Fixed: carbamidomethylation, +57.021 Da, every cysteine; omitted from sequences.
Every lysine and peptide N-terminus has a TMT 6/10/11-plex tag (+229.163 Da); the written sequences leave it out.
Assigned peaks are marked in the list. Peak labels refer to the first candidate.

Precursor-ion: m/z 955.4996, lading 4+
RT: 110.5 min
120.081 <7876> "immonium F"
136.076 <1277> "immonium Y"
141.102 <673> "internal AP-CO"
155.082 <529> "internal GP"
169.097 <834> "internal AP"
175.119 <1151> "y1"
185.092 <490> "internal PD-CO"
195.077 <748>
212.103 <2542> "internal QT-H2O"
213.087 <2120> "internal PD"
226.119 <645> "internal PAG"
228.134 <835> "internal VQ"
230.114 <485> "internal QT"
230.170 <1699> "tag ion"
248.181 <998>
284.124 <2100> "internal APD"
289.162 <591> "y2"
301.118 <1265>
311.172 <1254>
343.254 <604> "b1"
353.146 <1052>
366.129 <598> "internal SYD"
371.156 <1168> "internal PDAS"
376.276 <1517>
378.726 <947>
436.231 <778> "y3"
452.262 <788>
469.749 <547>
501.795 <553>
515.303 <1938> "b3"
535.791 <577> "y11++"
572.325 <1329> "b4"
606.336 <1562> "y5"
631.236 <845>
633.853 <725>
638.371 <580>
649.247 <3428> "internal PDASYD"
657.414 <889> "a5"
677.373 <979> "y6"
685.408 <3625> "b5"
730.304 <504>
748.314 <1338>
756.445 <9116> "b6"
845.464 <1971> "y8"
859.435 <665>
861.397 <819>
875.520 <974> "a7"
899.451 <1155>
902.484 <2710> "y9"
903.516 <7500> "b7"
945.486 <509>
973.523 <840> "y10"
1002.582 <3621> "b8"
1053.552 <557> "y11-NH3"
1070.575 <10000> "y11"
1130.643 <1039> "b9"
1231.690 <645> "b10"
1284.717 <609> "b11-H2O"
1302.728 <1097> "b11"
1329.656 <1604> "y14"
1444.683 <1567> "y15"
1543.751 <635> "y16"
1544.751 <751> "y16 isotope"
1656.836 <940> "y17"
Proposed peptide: IGDGIAFVQTAPDASYDVILVDGSDPAGPAAGLFNR
Confidence: good
Mods: only the fixed ones | Calculated monoisotopic mass: 3817.9366 Da | Error: +8.6 ppm | Explained intensity: 84% | Bonds covered: 23 of 35 | Neutral mass: 3817.969 Da

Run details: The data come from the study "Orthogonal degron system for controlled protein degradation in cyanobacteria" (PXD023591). Biological source: Synechococcus elongatus PCC 7942 = FACHB-805. The sample: strain: PCC 7942; method: TMT labelling, nanoLC-MS/MS Q Exactive HF-X, HCD DDA; mixed conditions: uninduced, 2 h induced, 4 h induced degron system (3 replicates each). Cleavage enzyme: trypsin.